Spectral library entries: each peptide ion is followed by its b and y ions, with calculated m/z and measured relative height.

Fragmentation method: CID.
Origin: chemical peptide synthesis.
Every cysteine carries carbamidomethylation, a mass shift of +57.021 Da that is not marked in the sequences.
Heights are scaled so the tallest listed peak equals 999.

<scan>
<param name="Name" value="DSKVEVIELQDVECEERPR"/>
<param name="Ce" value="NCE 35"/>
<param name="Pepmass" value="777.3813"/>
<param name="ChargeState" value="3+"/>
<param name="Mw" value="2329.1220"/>
<moz>272.172 279.161 331.161 423.698 428.273 430.230 537.753 557.315 559.272 595.267 658.341 659.296 715.838 771.425 836.902 886.436 887.414 900.467 950.957 951.935 1000.491 1064.539 1074.500 1256.637</moz>
<rel>10 10 20 30 20 80 80 10 30 10 20 30 100 20 290 300 70 10 999 340 849 40 20 20</rel>
<ann>"y2" "y4^2" "b3" "y6^2" "y3" "b4" "y8^2" "y4" "b5" "y9^2" "b6" "y10^2" "y11^2" "b7" "y13^2" "y14^2" "b15^2" "b8" "y15^2" "b16^2" "y16^2" "y17^2" "y8" "b11"</ann>
</scan>

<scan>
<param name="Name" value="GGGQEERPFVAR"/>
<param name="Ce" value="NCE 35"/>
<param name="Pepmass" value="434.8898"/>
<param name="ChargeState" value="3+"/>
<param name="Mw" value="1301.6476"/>
<moz>172.072 175.119 246.156 295.176 300.130 345.224 357.662 373.227 406.188 429.173 437.748 479.723 492.293 502.270 529.257 558.215 566.299 589.346 594.810 714.317</moz>
<rel>30 20 30 150 100 60 100 270 30 230 30 20 40 999 10 80 130 240 480 40</rel>
<ann>"b3" "y1" "y2" "y5^2" "b4" "y3" "b7^2" "y6^2" "b8^2" "b5" "y7^2" "b9^2" "y4" "y8^2" "b10^2" "b6" "y9^2" "y5" "y10^2" "b7"</ann>
</scan>

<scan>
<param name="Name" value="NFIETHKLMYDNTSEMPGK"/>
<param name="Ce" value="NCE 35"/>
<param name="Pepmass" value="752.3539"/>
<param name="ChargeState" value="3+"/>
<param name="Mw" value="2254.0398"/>
<moz>262.119 301.187 324.655 371.680 375.203 432.228 435.727 489.713 492.269 504.245 557.789 561.270 571.245 605.293 636.765 639.321 648.302 693.307 696.834 742.352 757.355 804.380 825.884 847.896 863.393 870.447 876.408 912.417 940.930 978.420 983.531 997.471 1026.464 1054.974 1071.006 1114.571 1141.483 1272.524 1277.635 1385.608 1392.662</moz>
<rel>130 310 20 110 240 160 20 40 80 70 110 90 60 80 40 130 260 30 330 80 30 100 220 60 310 60 350 180 709 529 70 999 70 60 10 50 240 110 20 40 20</rel>
<ann>"b2" "y3" "y6^2" "b6^2" "b3" "y4" "b7^2" "y9^2" "b8^2" "b4" "b9^2" "y5" "y10^2" "b5" "y11^2" "b10^2" "y6" "y12^2" "b11^2" "b6" "y13^2" "b13^2" "y14^2" "b14^2" "y8" "b7" "y15^2" "b15^2" "y16^2" "y9" "b8" "y17^2" "b17^2" "b18^2" "y18^2" "b9" "y10" "y11" "b10" "y12" "b11"</ann>
</scan>

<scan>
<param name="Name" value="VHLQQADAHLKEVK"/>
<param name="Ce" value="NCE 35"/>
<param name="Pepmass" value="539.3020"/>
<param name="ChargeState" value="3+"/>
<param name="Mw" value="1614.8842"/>
<moz>237.135 246.181 350.219 375.224 377.235 412.753 470.267 478.277 500.752 503.319 557.294 569.814 606.336 616.403 621.341 633.844 677.373 685.862 690.386 735.397 753.462 758.915 792.400 824.499 863.437</moz>
<rel>230 160 110 10 20 330 10 20 140 30 40 30 20 50 50 110 170 460 999 140 10 10 180 20 10</rel>
<ann>"b2" "y2" "b3" "y3" "y6^2" "y7^2" "y8^2" "b4" "b9^2" "y4" "b10^2" "y10^2" "b5" "y5" "b11^2" "y11^2" "b6" "b12^2" "y12^2" "b13^2" "y6" "y13^2" "b7" "y7" "b8"</ann>
</scan>

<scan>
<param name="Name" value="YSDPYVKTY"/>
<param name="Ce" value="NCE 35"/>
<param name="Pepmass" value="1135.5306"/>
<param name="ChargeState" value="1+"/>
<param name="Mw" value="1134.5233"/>
<moz>411.224 463.182 510.292 626.246 673.356 725.314 770.408 853.409 885.435 954.457 972.467</moz>
<rel>130 10 80 90 10 779 999 120 60 490 20</rel>
<ann>"y3" "b4" "y4" "b5" "y5" "b6" "y6" "b7" "y7" "b8" "y8"</ann>
</scan>

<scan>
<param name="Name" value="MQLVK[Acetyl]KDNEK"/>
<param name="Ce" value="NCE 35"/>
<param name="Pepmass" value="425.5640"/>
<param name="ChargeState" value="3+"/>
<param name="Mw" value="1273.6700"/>
<moz>260.106 317.164 373.190 390.198 402.217 443.247 451.751 505.225 508.293 564.790 572.322 633.320 803.426</moz>
<rel>120 10 30 20 50 10 110 20 999 90 460 10 10</rel>
<ann>"b2" "y5^2" "b3" "y3" "y6^2" "b7^2" "y7^2" "y4" "y8^2" "b9^2" "y9^2" "y5" "y6"</ann>
</scan>

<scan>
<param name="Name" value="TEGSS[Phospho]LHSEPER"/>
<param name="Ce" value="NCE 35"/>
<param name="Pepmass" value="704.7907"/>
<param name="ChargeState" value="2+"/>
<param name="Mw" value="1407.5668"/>
<moz>231.098 288.119 304.162 375.151 377.678 401.214 434.220 517.719 530.257 542.149 561.235 589.746 617.289 654.267 754.348 792.292 867.432 879.324 1008.367 1034.430 1178.484 1234.462</moz>
<rel>70 80 20 20 30 999 130 30 210 20 50 929 689 30 539 190 180 60 380 60 70 70</rel>
<ann>"b2" "b3" "y2" "b4" "y6^2" "y3" "y7^2" "y8^2" "y4" "b5" "y9^2" "y10^2" "y5" "y11^2" "y6" "b7" "y7" "b8" "b9" "y8" "y10" "b11"</ann>
</scan>

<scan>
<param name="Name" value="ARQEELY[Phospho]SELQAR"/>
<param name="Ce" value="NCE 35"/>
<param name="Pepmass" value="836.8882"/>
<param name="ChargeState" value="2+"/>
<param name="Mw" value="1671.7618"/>
<moz>246.156 352.190 356.204 364.190 374.215 473.705 485.247 487.299 529.221 530.247 593.742 594.768 614.289 616.341 650.284 659.290 703.373 714.314 723.319 727.373 749.832 801.370 946.403 970.403 1057.435 1059.487 1186.478 1188.530 1299.562 1317.572 1427.620 1445.631 1498.657</moz>
<rel>90 20 180 20 330 30 809 799 90 60 370 430 749 230 130 80 509 170 140 370 110 519 460 410 110 999 809 130 889 100 480 70 460</rel>
<ann>"y2" "y6^2" "b3" "b6^2" "y3" "y7^2" "b4" "y4" "b8^2" "y8^2" "b9^2" "y9^2" "b5" "y5" "b10^2" "y10^2" "y6" "b11^2" "y11^2" "b6" "b12^2" "y12^2" "y7" "b7" "b8" "y8" "b9" "y9" "b10" "y10" "b11" "y11" "b12"</ann>
</scan>